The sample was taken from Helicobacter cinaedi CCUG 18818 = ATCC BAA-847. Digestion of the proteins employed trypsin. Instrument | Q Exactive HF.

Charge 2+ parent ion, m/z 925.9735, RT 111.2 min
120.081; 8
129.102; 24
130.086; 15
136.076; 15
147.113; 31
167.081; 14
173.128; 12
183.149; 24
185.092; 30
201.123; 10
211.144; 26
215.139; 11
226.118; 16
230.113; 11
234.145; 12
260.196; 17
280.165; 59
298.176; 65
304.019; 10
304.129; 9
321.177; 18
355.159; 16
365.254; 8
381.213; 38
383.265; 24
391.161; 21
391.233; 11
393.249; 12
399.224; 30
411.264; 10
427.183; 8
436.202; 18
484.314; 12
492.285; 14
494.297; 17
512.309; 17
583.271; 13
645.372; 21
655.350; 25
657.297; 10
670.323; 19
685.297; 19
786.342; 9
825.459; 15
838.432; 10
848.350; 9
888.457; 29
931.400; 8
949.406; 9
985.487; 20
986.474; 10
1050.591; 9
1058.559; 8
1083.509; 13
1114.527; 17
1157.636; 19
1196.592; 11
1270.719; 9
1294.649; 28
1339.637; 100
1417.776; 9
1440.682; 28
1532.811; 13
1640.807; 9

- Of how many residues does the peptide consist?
  Peptide length = 16 residues.

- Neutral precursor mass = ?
  That works out to 1849.932 Da: (m/z − 1.00728) × 2.

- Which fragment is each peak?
  y_1 147.113
y_2 260.196
y_3 391.233
y_4 492.285
y_5 655.350
y_7 825.459
y_8 985.487
y_9 1114.527
y_11 1339.637
y_11^2+ 670.323
y_12 1440.682
y_14 1640.807
b_2 211.144
b_3 298.176
b_4 411.264
b_5 512.309
b_10 1083.509
b_11 1196.592
y_1-H2O 129.102
y_1-NH3 130.086
b_3-H2O 280.165
b_4-H2O 393.249
b_5-H2O 494.297
a_2 183.149
a_4 383.265
a_5 484.314
PS-H2O internal 167.081
SI-CO internal 173.128
PS internal 185.092
SI internal 201.123
IT internal 215.139
PQ internal 226.118
PQE internal 355.159
PSIT internal 399.224
PQEC(+57.02)GI internal 685.297
immonium Y 136.076

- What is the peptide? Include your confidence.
  LPSITPQEC(+57.02)GIYTMIK (confident)